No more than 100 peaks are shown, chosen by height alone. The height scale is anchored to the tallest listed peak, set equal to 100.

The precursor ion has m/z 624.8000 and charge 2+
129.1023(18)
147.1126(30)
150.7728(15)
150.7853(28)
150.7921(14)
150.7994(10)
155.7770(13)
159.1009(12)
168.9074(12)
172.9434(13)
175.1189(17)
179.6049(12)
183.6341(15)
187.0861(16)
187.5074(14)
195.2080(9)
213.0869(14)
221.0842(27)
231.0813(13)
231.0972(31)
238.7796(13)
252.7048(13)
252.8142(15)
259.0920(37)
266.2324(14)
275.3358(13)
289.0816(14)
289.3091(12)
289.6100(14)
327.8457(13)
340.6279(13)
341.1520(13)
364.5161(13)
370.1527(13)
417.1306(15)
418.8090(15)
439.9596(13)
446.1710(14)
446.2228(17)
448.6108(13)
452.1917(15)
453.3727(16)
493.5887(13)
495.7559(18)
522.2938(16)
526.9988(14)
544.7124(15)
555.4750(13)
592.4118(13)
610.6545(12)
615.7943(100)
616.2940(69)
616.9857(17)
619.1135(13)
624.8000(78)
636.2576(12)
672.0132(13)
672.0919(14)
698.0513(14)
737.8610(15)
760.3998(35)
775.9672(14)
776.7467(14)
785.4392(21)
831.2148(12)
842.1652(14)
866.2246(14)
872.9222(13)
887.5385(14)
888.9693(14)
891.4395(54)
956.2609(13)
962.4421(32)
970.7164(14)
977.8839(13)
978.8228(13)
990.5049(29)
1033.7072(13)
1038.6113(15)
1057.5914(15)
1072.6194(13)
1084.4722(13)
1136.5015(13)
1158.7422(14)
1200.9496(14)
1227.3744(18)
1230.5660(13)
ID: EEVMTHFVEK
Conf.: 98%
Other contenders: n/a
Formula: C55H85N13O18S
Monoisotopic mass: 1247.5856 Da
Mass error: -0.1 ppm
Cleavages seen: 5 of 9
Neutral mass: 1247.585 Da
Order not shown by the fragments: T5-H6, F7-E9
Peak identities: 615.79 (precursor-H2O++) | 624.80 (precursor++) | 616.29 (precursor-H2O++ isotope) | 891.44 (y7) | 259.09 (b2) | 760.40 (y6) | 231.10 (a2) | 147.11 (y1) | 990.50 (y8) | 129.10 (y1-H2O) | 495.76 (y8++) | 446.22 (y7++) | 522.29 (y4) | 370.15 (internal-MTH) | 1084.47 (b9-H2O)

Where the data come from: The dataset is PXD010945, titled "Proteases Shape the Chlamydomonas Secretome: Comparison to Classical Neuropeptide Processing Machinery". organism=Chlamydomonas reinhardtii. Sample details: material: soluble secretome of mating gametes; extract: SDS-PAGE gel slice, tryptic digest. Protease: trypsin. Source instrument: Orbitrap Fusion.